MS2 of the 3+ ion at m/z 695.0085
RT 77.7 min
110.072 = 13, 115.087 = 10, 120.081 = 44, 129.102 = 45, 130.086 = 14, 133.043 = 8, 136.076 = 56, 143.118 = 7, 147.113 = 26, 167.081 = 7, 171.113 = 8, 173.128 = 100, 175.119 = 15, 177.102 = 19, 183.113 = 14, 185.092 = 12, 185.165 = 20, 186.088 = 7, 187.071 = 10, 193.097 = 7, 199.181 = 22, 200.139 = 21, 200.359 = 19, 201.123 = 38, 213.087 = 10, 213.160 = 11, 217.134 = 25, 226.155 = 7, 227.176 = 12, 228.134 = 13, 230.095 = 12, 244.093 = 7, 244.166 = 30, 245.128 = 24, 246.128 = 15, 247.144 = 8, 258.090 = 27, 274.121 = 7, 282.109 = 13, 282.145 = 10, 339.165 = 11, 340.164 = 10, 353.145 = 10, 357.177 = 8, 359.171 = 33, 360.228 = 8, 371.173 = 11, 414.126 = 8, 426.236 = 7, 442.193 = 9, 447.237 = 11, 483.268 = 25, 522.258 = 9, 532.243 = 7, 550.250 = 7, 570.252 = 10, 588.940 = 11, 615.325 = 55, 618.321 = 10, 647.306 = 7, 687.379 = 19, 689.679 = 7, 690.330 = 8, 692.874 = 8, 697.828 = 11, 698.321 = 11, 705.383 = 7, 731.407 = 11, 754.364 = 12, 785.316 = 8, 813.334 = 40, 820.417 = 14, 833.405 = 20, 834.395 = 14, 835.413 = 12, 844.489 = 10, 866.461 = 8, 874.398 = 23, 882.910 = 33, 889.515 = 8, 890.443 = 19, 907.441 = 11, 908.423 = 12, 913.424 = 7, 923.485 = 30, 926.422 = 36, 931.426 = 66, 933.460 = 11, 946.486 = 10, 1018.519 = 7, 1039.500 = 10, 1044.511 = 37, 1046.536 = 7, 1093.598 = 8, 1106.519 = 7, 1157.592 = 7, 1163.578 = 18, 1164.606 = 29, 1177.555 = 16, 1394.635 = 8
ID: DPSAAQGGEIILGGSDPAHYK, confident
Modified residues: none
Precursor error: +0.9 ppm
Matched intensity: 32%
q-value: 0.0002
Residues the ladder does not order: D1-P2, S3-A5, G7-E9, G14-D16, P17-A18, H19-Y20
Ion assignments: 147.113 (y1) | 447.237 (y3) | 615.325 (y5) | 874.398 (y8) | 931.426 (y9) | 1044.511 (y10) | 1157.592 (y11) | 213.087 (b2) | 442.193 (b5) | 570.252 (b6) | 813.334 (b9) | 926.422 (b10) | 1039.500 (b11) | 129.102 (y1-H2O) | 130.086 (y1-NH3) | 913.424 (y9-H2O) | 282.109 (b3-H2O) | 353.145 (b4-H2O) | 185.092 (a2) | 228.134 (int. LGG) | 244.093 (int. GGE) | 357.177 (int. GGEI) | 110.072 (Imm-H) | 136.076 (Imm-Y)

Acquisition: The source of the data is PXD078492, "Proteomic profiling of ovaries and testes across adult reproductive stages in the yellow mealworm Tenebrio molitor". Derived from Tenebrio molitor. Sample conditions: material: ovary; time: 1 days post-eclosion. Protease used: trypsin. Acquisition: HCD on Q Exactive HF.